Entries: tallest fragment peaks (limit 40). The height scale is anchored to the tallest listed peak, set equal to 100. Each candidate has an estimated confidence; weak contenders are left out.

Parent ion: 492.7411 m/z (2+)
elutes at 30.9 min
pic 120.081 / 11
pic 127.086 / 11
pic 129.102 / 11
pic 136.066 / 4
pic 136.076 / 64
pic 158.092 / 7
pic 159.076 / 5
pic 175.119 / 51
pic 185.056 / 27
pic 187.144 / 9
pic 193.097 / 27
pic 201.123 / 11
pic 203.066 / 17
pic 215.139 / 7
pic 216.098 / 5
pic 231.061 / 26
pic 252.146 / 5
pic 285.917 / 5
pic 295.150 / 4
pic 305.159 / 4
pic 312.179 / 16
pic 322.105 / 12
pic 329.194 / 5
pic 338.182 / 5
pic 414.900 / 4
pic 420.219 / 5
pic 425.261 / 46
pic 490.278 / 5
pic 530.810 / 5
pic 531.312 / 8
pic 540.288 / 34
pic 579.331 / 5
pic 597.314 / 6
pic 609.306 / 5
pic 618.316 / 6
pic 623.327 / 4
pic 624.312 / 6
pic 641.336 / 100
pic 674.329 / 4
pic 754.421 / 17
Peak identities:
m/z 175.12: y1
m/z 312.18: y2
m/z 425.26: y3
m/z 540.29: y4
m/z 641.34: y5
m/z 754.42: y6
m/z 231.06: b2
m/z 158.09: y1-NH3
m/z 295.15: y2-NH3
m/z 623.33: y5-H2O
m/z 624.31: y5-NH3
m/z 203.07: a2
m/z 187.14: int(IT-CO)
m/z 215.14: int(IT)
Rank 1: DDITDLHR (prob. 0.99)
Mass error: +0.4 ppm | Share of listed intensity explained: 56% | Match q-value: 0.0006 | From protein: isoleucine--tRNA ligase (PTSG_12343, F2UBS1) | Taxon: Salpingoeca rosetta | Precursor neutral mass: 983.468 Da | Stretches of unproven order: none

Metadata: The study examines the function and protein binding partners of the bacterial sulfonolipid IOR-1A, an inhibitor of rosette formation in the choanoflagellate Salpingoeca rosetta. Synthetic photoaffinity IOR probes were applied to live cells or lysates of S. rosetta and of the bacteria Algoriphagus machipongonensis and Echinicola pacifica. After UV crosslinking, probe-bound proteins were enriched and identified by chemical proteomics. Protein digestion was performed with trypsin.